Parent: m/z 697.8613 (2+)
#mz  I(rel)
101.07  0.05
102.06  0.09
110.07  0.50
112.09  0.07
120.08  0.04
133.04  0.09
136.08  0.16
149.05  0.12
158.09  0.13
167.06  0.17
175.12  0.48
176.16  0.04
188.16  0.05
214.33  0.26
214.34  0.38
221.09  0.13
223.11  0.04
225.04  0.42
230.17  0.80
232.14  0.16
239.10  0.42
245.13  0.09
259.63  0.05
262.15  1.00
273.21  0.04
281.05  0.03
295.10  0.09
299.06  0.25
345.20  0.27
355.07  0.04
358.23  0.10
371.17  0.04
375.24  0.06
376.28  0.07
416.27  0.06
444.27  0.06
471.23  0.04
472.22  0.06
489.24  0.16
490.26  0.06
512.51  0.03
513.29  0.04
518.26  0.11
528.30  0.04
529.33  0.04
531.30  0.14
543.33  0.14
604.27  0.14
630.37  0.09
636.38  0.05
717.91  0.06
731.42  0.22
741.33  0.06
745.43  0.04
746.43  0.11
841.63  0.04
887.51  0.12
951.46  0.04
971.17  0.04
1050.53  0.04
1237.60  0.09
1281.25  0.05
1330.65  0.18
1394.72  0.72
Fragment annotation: 175.12 [y1+ +R]; 262.15 [y2+ +S]; 951.46 [y9+]; 1050.53 [y10+ +V]; 345.20 [b1+ +[TMT6plex]-D]; 444.27 [b2+ +V]; 531.30 [b3+ +S]; 630.37 [b4+ +V]; 731.42 [b5+ +T]; 887.51 [b7+ +VG]; 158.09 [y1-NH3+]; 245.13 [y2-NH3+]; 513.29 [b3-H2O+]; 416.27 [a2+]; 1394.72 [precursor+]; 112.09 [Imm-R-NH3]; 230.17 [cleaved tag]
Proposed peptide: [TMT6plex]-DVSVTVGMDSR
Assignment confidence: 0.99
Alternative assignments: none found
Chemical formula: C54[13C]4H100N15[15N]O21S | Mass error: +0.4 ppm | Share of listed intensity explained: 45% | Taxon: Homo sapiens | Order taken from the database: V6-G7, M8-D9

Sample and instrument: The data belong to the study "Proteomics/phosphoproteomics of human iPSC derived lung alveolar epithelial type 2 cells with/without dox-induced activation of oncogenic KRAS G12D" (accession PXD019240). Taxonomy: Homo sapiens. Conditions of this sample: strain: iPSC line with NKX2-1 GFP and SFTPC tdTomato reporters; material: iPSC-derived alveolar epithelial type 2 cells; genotype: doxycycline-inducible KRAS G12D in AAVS1; extract: whole proteome; tmt mix: doxycycline vs vehicle. Proteolysis was carried out with trypsin. The measurements were made on Q Exactive HF-X. Charge deconvolution was applied to those fragments whose charge was readable.